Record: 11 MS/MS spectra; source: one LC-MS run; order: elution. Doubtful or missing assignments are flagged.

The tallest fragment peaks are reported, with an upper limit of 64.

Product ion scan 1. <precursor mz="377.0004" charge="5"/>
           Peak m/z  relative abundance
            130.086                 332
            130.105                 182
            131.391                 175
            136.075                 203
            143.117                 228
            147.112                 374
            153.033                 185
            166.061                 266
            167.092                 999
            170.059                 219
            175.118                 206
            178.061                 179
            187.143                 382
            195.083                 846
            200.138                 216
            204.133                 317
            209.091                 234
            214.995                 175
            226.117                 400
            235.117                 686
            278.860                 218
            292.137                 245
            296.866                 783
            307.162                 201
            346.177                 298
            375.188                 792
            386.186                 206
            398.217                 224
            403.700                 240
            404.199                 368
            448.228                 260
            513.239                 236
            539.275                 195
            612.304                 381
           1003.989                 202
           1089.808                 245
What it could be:
1) DKPHVNIGTIGHVDH[+57.0215]GK (70%)
Ion assignments: 147.112 y1; 204.133 y2; 398.217 y3; 513.239 y4; 612.304 y5; 375.188 y6++; 403.700 y7++; 307.162 y8+++; 539.275 y10++; 346.177 b6++; 130.086 y1-NH3; 226.117 b2-H2O; 448.228 internal PHVN

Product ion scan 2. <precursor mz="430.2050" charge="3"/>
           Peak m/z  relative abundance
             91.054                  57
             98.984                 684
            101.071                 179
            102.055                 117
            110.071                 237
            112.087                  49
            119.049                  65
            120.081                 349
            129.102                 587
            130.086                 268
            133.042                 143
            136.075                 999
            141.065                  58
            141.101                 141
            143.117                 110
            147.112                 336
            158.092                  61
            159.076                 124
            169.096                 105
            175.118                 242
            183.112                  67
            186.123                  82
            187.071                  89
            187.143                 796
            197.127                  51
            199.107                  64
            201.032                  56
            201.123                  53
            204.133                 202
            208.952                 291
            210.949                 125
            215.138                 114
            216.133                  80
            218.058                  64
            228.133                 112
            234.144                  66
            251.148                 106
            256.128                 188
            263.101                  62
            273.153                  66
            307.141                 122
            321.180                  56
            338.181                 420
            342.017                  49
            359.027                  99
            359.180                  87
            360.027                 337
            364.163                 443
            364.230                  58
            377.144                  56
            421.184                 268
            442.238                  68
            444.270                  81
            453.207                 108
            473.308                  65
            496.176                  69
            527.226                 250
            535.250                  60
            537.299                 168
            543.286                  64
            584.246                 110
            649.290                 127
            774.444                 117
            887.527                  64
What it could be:
1) [+57.0215]-SKFDNLYGC[+57.0215]K (35%)
2) SKFD[+57.0215]NLYGC[+57.0215]K (30%)
3) SK[+57.0215]FDNLYGC[+57.0215]K (5%)
These differ only in where the modification sits.
Ion assignments for the leading candidate: 147.112 y1; 307.141 y2; 364.163 y3; 527.226 y4; 273.153 b2; 535.250 b4; 649.290 b5; 129.102 y1-H2O; 130.086 y1-NH3; 256.128 b2-NH3; 377.144 internal FDN; 120.081 imm F; 133.042 imm C(cam); 136.075 imm Y

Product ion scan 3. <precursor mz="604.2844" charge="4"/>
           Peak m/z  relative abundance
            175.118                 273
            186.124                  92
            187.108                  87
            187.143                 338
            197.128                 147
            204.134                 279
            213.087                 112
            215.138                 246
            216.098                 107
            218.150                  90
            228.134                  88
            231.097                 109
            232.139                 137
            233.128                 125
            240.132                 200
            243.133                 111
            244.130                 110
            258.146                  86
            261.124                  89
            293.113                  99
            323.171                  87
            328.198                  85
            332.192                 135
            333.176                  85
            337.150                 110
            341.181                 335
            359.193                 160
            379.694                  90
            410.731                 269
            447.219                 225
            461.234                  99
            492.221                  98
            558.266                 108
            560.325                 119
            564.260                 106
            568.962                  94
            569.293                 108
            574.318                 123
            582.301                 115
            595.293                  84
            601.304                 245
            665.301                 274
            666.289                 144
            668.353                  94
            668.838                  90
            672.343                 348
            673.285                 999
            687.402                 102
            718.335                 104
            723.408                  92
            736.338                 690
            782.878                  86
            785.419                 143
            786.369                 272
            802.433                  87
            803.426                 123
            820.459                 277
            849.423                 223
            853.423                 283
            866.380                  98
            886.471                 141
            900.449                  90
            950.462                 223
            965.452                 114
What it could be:
1) TREGNDLYEEM[+15.9949]KESGVINE[+57.0215]K (25%)
2) TREGNDLYEEM[+15.9949]KESGVINEK[+57.0215] (15%)
These differ only in where the modification sits.
Ion assignments for the leading candidate: 333.176 y2; 447.219 y3; 803.426 y7; 558.266 b5; 673.285 b6; 337.150 b6++; 786.369 b7; 785.419 y7-H2O; 595.293 y10-H2O++

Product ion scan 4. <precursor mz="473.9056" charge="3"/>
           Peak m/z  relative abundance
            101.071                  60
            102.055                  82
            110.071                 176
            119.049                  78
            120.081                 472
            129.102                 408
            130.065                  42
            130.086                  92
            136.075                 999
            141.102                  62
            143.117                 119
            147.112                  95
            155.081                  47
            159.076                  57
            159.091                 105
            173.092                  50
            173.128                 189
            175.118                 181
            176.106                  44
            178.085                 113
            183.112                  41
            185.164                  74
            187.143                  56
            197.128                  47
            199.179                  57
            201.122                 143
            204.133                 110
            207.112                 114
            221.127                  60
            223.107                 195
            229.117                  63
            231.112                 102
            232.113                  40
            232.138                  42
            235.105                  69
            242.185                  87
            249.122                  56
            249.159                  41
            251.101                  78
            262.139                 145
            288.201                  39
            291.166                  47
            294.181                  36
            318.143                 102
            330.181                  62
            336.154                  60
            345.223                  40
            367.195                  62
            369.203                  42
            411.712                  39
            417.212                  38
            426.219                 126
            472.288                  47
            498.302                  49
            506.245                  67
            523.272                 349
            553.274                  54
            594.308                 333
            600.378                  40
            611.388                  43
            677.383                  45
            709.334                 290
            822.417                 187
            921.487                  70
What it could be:
1) YSFTVIDAPGH[+57.0215]R (75%)
Ion assignments: 175.118 y1; 426.219 y3; 523.272 y4; 262.139 y4++; 594.308 y5; 709.334 y6; 822.417 y7; 411.712 y7++; 921.487 y8; 251.101 b2; 506.245 y4-NH3; 223.107 a2; 155.081 internal PG; 173.128 internal TV-CO; 183.112 internal TV-H2O; 201.122 internal TV; 207.112 internal SF-CO; 221.127 internal FT-CO; 229.117 internal ID; 231.112 internal FT-H2O; 235.105 internal SF; 249.122 internal FT; 318.143 internal SFT-H2O; 336.154 internal SFT; 110.071 imm H; 120.081 imm F; 136.075 imm Y; 232.113 internal FT-H2O M+1

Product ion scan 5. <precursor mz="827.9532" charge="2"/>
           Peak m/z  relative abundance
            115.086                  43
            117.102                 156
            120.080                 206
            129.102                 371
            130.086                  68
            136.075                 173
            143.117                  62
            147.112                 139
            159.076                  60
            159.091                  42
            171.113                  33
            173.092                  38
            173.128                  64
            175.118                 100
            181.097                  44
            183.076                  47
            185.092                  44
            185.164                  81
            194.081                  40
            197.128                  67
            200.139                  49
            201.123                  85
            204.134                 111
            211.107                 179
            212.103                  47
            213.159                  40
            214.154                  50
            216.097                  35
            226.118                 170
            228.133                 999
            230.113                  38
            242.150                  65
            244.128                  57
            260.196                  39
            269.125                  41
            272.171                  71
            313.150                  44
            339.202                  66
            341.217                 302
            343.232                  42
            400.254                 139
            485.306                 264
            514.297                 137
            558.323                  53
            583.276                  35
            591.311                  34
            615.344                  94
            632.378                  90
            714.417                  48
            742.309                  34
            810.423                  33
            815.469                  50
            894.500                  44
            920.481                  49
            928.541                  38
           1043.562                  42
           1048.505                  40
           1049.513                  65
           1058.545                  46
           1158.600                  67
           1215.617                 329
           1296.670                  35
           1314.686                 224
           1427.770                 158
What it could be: unknown

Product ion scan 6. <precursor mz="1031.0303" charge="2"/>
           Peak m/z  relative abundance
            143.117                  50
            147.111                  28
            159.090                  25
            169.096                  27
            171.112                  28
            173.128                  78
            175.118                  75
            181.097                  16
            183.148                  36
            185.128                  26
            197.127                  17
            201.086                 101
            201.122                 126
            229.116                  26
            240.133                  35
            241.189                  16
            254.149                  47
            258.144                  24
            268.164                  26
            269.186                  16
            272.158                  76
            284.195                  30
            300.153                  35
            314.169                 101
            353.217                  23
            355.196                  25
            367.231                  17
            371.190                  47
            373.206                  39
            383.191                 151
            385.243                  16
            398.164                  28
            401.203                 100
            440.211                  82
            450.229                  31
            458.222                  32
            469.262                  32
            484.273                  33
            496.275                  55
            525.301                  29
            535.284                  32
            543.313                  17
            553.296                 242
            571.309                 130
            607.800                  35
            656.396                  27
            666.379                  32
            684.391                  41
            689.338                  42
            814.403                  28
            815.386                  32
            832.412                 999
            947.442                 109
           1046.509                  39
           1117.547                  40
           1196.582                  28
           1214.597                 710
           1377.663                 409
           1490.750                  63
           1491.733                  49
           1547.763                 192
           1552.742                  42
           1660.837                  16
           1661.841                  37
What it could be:
1) SIAELGIYPAVDPLD[+57.0215]STSR (70%)
Ion assignments: 175.118 y1; 450.229 y4; 832.412 y7; 947.442 y8; 1046.509 y9; 1117.547 y10; 1214.597 y11; 607.800 y11++; 1377.663 y12; 689.338 y12++; 1490.750 y13; 1547.763 y14; 1660.837 y15; 201.122 b2; 272.158 b3; 401.203 b4; 571.309 b6; 684.391 b7; 814.403 y7-H2O; 815.386 y7-NH3; 1196.582 y11-H2O; 254.149 b3-H2O; 383.191 b4-H2O; 496.275 b5-H2O; 553.296 b6-H2O; 666.379 b7-H2O; 173.128 a2; 373.206 a4; 543.313 a6; 656.396 a7; 143.117 internal LG-CO; 169.096 internal PA; 171.112 internal LG; 185.128 internal IA; 201.086 internal AE; 268.164 internal PAV; 284.195 internal LGI; 300.153 internal ELG; 314.169 internal IAE; 371.190 internal AELG

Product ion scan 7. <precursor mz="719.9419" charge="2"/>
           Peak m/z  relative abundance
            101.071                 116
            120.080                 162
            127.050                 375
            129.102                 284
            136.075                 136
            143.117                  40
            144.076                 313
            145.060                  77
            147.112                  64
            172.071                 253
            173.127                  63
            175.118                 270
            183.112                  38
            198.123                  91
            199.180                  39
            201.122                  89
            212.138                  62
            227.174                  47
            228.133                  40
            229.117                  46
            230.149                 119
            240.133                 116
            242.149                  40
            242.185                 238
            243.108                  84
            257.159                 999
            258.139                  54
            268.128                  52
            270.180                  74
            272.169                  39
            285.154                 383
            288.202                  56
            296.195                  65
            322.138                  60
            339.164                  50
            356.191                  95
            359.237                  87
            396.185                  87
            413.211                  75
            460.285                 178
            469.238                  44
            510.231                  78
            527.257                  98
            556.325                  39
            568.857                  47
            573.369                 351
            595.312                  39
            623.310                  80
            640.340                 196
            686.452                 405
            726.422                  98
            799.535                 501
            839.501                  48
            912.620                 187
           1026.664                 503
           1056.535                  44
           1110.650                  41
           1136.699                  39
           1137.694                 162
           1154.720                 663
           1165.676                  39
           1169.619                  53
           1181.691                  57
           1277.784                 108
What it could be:
1) [+57.0215]-NLQNLLILTAIR (55%)
Ion assignments: 175.118 y1; 288.202 y2; 359.237 y3; 460.285 y4; 573.369 y5; 686.452 y6; 799.535 y7; 912.620 y8; 1026.664 y9; 1154.720 y10; 172.071 b1; 285.154 b2; 413.211 b3; 527.257 b4; 640.340 b5; 1136.699 y10-H2O; 1137.694 y10-NH3; 568.857 y10-H2O++; 268.128 b2-NH3; 396.185 b3-NH3; 510.231 b4-NH3; 623.310 b5-NH3; 144.076 a1; 257.159 a2; 199.180 internal LL-CO; 227.174 internal LL; 228.133 internal NL; 242.149 internal LQ; 243.108 internal QN; 356.191 internal LQN; 101.071 imm Q

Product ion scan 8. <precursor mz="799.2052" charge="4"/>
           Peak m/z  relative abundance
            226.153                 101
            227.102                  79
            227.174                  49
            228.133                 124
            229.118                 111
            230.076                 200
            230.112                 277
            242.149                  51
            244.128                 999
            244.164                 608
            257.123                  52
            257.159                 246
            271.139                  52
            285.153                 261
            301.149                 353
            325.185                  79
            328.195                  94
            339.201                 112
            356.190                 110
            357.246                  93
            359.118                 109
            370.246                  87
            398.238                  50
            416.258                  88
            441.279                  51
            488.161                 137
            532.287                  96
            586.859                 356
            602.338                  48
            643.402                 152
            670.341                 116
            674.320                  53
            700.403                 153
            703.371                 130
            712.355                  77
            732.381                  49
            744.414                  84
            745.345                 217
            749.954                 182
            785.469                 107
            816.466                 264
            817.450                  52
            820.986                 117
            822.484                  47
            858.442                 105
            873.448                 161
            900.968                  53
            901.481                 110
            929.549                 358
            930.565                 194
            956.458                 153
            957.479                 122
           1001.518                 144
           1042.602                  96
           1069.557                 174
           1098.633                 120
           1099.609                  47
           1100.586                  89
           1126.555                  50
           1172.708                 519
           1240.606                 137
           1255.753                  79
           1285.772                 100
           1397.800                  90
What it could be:
1) NDEELNKLLGNVTIAAGGVLPNIH[+57.0215]AILLPK (65%)
Ion assignments: 244.164 y2; 357.246 y3; 1172.708 y10; 586.859 y10++; 1285.772 y11; 643.402 y11++; 749.954 y14++; 785.469 y15++; 820.986 y16++; 230.076 b2; 359.118 b3; 488.161 b4; 956.458 b8; 1069.557 b9; 1126.555 b10; 1240.606 b11; 670.341 b12++; 226.153 y2-H2O; 416.258 y7-NH3++; 712.355 b13-NH3++; 257.123 internal AAGG; 271.139 internal GNV; 285.153 internal LGN; 325.185 internal LPN; 398.238 internal LLGN

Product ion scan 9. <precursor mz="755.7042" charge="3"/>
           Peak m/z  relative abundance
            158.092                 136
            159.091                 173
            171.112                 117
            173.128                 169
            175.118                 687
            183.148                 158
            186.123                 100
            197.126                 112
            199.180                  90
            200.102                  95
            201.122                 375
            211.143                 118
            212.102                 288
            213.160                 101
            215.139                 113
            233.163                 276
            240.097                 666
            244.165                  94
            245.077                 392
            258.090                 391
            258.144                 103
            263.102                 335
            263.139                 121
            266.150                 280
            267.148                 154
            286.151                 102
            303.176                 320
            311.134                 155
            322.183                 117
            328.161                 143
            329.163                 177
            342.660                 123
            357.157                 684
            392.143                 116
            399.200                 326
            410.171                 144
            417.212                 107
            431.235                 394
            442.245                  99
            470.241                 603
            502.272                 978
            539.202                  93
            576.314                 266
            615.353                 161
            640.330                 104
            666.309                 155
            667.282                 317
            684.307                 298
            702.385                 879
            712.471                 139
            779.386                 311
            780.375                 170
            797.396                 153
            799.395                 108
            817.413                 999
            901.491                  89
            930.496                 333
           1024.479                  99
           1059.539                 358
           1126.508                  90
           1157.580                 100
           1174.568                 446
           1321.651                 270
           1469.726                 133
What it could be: no reliable match

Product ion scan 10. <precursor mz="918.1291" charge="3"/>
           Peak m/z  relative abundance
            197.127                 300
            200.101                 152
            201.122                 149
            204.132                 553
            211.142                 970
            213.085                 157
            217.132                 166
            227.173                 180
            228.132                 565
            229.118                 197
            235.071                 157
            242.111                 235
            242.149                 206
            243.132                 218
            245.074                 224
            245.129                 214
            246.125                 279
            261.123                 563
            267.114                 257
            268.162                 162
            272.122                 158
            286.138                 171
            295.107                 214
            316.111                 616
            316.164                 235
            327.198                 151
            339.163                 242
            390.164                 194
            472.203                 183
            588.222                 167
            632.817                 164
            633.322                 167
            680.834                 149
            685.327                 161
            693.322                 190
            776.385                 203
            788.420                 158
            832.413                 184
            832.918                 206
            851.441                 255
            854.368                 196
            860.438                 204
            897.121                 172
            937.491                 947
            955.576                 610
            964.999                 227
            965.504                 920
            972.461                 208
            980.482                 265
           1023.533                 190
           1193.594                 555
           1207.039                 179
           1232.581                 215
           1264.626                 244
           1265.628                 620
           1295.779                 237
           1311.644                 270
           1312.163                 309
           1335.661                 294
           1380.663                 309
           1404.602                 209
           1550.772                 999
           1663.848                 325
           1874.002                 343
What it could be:
1) GVADEIM[+15.9949]FPILGLDVWEH[+57.0215]AYYLK (30%)
2) GVADEIM[+15.9949]FPILGLDVWEHAYYLK[+57.0215] (5%)
These differ only in where the modification sits.
Ion assignments for the leading candidate: 851.441 y6; 980.482 y7; 1265.628 y9; 633.322 y9++; 1380.663 y10; 1550.772 y12; 1663.848 y13; 832.413 y13++; 1874.002 y15; 937.491 y15++; 228.132 b3; 472.203 b5; 286.138 internal VAD; 316.111 internal ADE; 832.918 y13++ M+1

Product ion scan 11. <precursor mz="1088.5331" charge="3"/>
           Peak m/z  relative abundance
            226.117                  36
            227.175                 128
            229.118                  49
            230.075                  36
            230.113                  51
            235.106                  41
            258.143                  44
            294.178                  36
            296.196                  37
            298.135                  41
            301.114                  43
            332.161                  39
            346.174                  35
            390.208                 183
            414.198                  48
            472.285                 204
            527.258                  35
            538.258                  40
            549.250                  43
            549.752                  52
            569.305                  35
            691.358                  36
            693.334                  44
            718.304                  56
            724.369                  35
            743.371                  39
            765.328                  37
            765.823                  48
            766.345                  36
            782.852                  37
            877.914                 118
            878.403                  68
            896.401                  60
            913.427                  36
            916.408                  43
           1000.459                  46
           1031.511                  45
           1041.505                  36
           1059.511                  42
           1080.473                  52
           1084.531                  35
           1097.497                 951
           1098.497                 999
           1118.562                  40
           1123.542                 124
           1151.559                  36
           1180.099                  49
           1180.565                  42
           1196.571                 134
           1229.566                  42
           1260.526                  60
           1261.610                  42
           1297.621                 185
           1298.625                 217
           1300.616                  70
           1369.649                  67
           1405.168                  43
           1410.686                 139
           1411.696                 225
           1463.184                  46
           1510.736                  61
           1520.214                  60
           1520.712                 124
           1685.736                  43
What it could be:
1) LINDATDYLGQEVTQAVITVPAYFNDSQR, carrying a sodium ion in place of a proton (+21.982 Da) at an undetermined site (40%)
Ion assignments: 390.208 y3; 766.345 y6; 1000.459 y8; 1097.497 y9; 549.250 y9++; 1196.571 y10; 1297.621 y11; 1410.686 y12; 227.175 b2; 765.328 b7; 1041.505 b9; 1098.497 b10; 1080.473 y9-NH3; 1298.625 y23-H2O++; 229.118 internal EV; 230.075 internal ND; 230.113 internal TQ; 235.106 internal AY; 332.161 internal PAY; 414.198 internal GQEV; 549.752 y9++ M+1; 1411.696 y12 M+1

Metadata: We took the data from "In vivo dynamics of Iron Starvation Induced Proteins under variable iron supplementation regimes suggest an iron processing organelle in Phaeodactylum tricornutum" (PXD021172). The sample comes from Phaeodactylum tricornutum. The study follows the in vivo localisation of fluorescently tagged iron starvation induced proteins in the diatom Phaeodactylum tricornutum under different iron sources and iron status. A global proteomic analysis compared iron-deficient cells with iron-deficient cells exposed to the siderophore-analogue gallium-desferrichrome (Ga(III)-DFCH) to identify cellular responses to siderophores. Recorded for this sample: material: cells. Cleavage enzyme: trypsin. Mass spectrometer used: Q Exactive Plus.